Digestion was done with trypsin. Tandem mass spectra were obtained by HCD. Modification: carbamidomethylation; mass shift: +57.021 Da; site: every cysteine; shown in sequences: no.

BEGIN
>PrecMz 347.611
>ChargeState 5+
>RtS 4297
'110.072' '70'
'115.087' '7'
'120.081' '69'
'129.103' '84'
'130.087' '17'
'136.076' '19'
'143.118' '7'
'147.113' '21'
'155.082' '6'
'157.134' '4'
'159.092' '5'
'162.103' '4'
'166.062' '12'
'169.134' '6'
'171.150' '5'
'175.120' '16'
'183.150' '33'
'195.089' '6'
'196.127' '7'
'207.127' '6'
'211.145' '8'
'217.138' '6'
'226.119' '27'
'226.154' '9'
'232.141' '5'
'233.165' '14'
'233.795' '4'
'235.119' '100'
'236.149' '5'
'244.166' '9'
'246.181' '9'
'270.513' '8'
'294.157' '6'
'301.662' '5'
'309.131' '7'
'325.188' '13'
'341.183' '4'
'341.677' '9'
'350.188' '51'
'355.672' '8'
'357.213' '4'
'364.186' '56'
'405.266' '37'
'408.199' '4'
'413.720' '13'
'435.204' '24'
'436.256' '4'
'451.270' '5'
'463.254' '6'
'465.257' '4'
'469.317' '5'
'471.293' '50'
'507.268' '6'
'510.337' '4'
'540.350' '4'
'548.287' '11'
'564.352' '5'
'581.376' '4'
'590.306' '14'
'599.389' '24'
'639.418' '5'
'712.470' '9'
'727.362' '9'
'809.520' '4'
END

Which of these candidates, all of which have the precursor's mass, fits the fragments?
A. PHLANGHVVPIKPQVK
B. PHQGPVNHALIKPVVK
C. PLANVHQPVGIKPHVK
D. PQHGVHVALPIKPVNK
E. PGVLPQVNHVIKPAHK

Best fit: A

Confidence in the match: almost certain
Fragment assignments: 235.119 [b2] | 129.103 [y1-H2O] | 110.072 [immonium H] | 364.186 [b7++] | 471.293 [y4] | 405.266 [y7++] | 183.150 [int. PI-CO] | 226.119 [int. PQ] | 599.389 [y5] | 147.113 [y1] | 130.087 [y1-NH3] | 590.306 [b6] | 413.720 [b8++] | 325.188 [int. PQV] | 727.362 [b7] | 712.470 [y6] | 246.181 [y2] | 226.154 [int. KP] | 211.145 [int. PI] | 270.513 [y7+++] | 355.672 [b7-NH3++] | 309.131 [int. NGH] | 195.089 [int. GH] | 294.157 [int. GHV] | 463.254 [b9++] | 207.127 [a2] | 236.149 [y4++] | 564.352 [y10-NH3++] | 809.520 [y7] | 408.199 [int. NGHV] | 357.213 [y3-NH3]